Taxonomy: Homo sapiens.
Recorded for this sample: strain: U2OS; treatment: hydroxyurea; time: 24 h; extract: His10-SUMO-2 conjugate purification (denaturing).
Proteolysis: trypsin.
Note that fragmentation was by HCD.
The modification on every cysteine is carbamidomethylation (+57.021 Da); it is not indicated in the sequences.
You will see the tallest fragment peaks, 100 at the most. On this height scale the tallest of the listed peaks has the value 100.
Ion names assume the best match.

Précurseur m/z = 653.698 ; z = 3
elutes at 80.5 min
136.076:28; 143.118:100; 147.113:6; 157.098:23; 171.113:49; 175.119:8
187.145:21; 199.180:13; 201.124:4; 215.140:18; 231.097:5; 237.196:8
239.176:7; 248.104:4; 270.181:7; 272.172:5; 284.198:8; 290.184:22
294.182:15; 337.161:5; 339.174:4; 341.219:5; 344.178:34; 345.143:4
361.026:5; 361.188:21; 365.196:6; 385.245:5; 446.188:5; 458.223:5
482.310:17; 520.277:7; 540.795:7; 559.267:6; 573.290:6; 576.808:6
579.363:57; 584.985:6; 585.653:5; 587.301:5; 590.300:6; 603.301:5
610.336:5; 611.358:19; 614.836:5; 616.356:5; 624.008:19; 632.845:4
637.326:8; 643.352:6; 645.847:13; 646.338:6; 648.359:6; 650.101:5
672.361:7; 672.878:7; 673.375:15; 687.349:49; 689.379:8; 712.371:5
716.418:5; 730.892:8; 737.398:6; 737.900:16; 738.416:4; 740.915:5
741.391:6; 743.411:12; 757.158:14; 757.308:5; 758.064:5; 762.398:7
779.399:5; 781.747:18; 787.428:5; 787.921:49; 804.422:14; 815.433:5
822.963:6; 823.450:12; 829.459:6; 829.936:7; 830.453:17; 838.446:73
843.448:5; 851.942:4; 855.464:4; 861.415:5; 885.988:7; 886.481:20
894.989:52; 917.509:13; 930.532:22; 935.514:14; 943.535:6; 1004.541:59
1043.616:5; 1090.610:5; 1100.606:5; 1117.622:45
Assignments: 147.113 -> y1 +K | 804.422 -> y7 | 917.509 -> y8 +I | 1004.541 -> y9 +S | 1117.622 -> y10 +L | 672.878 -> y12^2 +NI | 737.398 -> y13^2 +E | 787.921 -> y14^2 +T | 838.446 -> y15^2 +T | 894.989 -> y16^2 +L | 171.113 -> b2 +GI | 284.198 -> b3 +L | 385.245 -> b4 +T | 672.361 -> y6-NH3 | 1100.606 -> y10-NH3 | 829.936 -> y15-NH3^2 | 885.988 -> y16-H2O^2 | 886.481 -> y16-NH3^2 | 143.118 -> a2 | 341.219 -> int. NIL | 345.143 -> int. TEN | 446.188 -> int. TTEN | 458.223 -> int. TENI
Best candidate: GILTTENILSIDNSVNKK (99%)
PTMs: none
Elemental formula: C84H147N23O30
Calculated mass: 1958.0684 Da
Protein: Zinc finger protein 770 (ZNF770, Q6IQ21)
Residues: 421-438
Organism: Homo sapiens
Measured neutral mass: 1958.072 Da
Order not fixed by the main ion series: G1-I2, N7-I8, D12-K17